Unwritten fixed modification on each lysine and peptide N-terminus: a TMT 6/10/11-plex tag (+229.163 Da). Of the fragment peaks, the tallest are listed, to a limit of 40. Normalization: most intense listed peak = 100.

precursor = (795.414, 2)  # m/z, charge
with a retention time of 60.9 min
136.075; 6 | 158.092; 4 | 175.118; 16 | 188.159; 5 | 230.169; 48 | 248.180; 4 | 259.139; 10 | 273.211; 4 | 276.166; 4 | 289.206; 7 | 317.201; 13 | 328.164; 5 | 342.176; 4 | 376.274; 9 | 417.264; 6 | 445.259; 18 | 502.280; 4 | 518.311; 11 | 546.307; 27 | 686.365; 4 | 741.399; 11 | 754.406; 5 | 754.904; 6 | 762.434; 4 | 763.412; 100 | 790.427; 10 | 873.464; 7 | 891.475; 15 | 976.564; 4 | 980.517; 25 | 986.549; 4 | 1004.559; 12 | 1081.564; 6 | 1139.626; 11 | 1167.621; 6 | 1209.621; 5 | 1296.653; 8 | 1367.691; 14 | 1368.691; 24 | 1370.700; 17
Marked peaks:
175.118,y1
276.166,y2
317.201,b1
445.259,b2
546.307,b3
790.427,b5
891.475,b6
1004.559,b7
1167.621,b8
158.092,y1-NH3
259.139,y2-NH3
980.517,y8-CH4SO
1081.564,y9-CH4SO
1209.621,y10-CH4SO
873.464,b6-H2O
986.549,b7-H2O
1296.653,b9-H2O
289.206,a1
417.264,a2
518.311,a3
762.434,a5
976.564,a7
1139.626,a8
763.412,prec-CH4SO(2+)
136.075,Y immonium
230.169,tag ion
Match: SQTPFTLYM[+15.9949]TR [firm, 99%]
Modified residues: oxidation on M9; Theoretical neutral mass: 1588.8122 Da; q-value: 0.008; Measured neutral mass: 1588.813 Da; Order not fixed by the main ion series: P4-F5

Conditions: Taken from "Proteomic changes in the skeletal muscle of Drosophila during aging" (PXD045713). Species of origin: Drosophila melanogaster. Conditions of this sample: run type: fraction series; strain: w1118; material: thorax (skeletal muscle), male; mixed conditions: age 1 week and 8 weeks; fraction: 4. Digestion: trypsin. Instrument: Orbitrap Fusion (fragmentation by HCD).